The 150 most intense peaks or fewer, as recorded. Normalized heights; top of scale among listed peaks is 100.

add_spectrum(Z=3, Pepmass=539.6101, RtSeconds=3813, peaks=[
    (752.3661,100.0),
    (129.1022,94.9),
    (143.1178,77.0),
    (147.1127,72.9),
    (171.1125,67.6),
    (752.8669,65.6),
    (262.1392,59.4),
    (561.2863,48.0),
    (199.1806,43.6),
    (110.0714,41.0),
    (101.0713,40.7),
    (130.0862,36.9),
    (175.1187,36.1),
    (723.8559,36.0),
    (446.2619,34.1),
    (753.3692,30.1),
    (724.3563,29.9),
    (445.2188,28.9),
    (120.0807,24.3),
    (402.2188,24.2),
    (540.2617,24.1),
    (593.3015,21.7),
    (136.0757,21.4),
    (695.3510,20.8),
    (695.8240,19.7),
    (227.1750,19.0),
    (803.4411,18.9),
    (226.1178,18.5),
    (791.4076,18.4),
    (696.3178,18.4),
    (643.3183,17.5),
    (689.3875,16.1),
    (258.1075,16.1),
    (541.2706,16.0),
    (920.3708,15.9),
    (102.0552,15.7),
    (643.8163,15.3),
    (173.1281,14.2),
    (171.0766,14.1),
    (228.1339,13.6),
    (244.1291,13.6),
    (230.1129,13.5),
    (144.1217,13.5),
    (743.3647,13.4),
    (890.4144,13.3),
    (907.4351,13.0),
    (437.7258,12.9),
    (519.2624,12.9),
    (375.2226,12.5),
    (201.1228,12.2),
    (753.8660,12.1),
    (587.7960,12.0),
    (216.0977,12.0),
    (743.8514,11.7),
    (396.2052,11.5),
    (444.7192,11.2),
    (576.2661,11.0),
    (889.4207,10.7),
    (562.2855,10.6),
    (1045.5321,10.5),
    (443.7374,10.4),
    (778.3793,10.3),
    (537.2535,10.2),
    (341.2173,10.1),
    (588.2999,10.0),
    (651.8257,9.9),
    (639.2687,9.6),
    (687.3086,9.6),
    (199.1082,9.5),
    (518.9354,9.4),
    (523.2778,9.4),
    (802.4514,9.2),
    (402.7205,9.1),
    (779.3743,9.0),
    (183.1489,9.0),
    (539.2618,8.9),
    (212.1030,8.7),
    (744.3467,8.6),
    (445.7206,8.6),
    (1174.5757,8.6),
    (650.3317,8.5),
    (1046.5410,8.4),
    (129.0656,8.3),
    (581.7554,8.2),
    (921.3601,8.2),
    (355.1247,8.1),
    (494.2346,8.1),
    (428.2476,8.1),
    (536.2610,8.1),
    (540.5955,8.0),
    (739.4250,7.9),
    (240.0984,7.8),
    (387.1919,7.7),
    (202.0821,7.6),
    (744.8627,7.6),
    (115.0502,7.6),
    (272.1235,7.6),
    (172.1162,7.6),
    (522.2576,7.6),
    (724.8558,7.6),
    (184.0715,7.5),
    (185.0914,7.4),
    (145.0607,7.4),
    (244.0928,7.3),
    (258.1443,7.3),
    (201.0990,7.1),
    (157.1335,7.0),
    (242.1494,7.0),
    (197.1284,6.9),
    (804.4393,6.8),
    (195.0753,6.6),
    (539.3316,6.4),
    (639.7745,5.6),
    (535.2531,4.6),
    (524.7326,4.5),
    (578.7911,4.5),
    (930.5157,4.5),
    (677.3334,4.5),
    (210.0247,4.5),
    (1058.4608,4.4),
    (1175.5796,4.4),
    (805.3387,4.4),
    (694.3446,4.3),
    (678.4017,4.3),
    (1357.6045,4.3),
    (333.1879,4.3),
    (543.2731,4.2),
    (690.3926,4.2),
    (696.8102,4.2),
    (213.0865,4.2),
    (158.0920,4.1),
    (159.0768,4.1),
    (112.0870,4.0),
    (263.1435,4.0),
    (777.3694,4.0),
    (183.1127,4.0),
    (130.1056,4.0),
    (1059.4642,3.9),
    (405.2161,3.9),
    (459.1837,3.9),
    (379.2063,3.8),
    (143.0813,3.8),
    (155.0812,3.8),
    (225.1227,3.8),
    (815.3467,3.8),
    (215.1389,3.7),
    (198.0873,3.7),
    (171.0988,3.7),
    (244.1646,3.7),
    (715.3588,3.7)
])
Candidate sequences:
  LGGSQEDQIKN[Deamidated]AIDK | high
Molecular formula: C67H113N19O27
Calculated monoisotopic mass: 1615.8053 Da
Precursor error: +1.9 ppm
Protein's organism: Homo sapiens
Explained peaks: 101.0713 Q immonium; 102.0552 E immonium; 115.0502 internal-GG; 129.1022 y1-H2O; 130.0862 y1-NH3; 130.1056 y1-H2O isotope; 143.1178 a2; 144.1217 a2 isotope; 145.0607 internal-GS; 147.1127 y1; 171.1125 b2; 172.1162 b2 isotope; 184.0715 internal-GGS-H2O; 198.0873 internal-SQ-H2O; 202.0821 internal-GGS; 216.0977 internal-SQ; 228.1339 b3; 230.1129 internal-QE-CO; 240.0984 internal-QE-H2O; 242.1494 internal-QI; 244.0928 internal-DQ; 244.1291 y2-H2O; 258.1075 internal-QE; 262.1392 y2; 263.1435 y2 isotope; 375.2226 y3; 428.2476 y4-H2O; 446.2619 y4; 523.2778 y9 2+; 543.2731 y5-H2O; 561.2863 y5; 562.2855 y5 isotope; 578.7911 y10-H2O 2+; 587.7960 y10 2+; 588.2999 y10 2+ isotope; 643.3183 y11-NH3 2+; 643.8163 y11-NH3 2+ isotope; 651.8257 y11 2+; 689.3875 y6; 690.3926 y6 isotope; 695.3510 y12 2+; 723.8559 y13 2+; 724.3563 y13 2+ isotope; 724.8558 y13 2+ 2nd isotope; 743.3647 y14-H2O 2+; 743.8514 y14-NH3 2+; 744.3467 y14-NH3 2+ isotope; 752.3661 y14 2+; 752.8669 y14 2+ isotope; 753.3692 y14 2+ 2nd isotope; 753.8660 y14 2+ 3rd isotope; 802.4514 y7; 815.3467 b8; 930.5157 y8; 1045.5321 y9; 1046.5410 y9 isotope; 1174.5757 y10; 1175.5796 y10 isotope

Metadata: Sampled organism(s): Homo sapiens. Sample conditions: strain: primary erythroid progenitor (CFU-E) cells; material: whole cell lysate; clinical group: healthy donor; treatment: unstimulated, growth factor deprived; method: label-free LC-MS/MS, Q Exactive. Cleavage enzyme: trypsin. MS2 fragmentation method: HCD.